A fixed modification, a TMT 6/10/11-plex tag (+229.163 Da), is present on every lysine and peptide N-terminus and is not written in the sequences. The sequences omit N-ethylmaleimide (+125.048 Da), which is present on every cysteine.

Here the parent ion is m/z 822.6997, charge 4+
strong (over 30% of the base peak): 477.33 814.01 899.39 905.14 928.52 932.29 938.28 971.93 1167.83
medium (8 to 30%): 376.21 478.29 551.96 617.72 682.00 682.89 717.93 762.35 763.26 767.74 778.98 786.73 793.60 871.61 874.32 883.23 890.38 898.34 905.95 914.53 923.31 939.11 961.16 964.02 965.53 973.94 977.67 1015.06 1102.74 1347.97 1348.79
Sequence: RDYLLLVMEATDDGRLLEYDTVTK - 90%
PTMs: only the fixed ones; Molecular formula: C140[13C]8H241N33[15N]2O46S; Intensity explained: 30%; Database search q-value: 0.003; Protein match: Adipocyte plasma membrane-associated protein (Apmap, Q9D7N9); Protein positions: 223-246; Observed mass: 3286.770 Da
Annotated peaks: 971.93 [b23+++], 477.33 [y2], 905.14 [b21+++], 767.74 [b11++], 682.00 [b9++], 376.21 [y1], 617.72 [b8++], 762.35 [y11++ or y18+++], 890.38 [b5], 883.23 [b13++], 1102.74 [b17++ or b7], 551.96 [b7++]

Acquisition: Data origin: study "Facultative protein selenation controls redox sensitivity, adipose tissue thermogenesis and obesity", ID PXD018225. Origin (species): Mus musculus. Protein digestion was performed with trypsin. MS2 spectra: CID, acquired on LTQ Orbitrap Velos. Fragment tolerance: 0.5 m/z.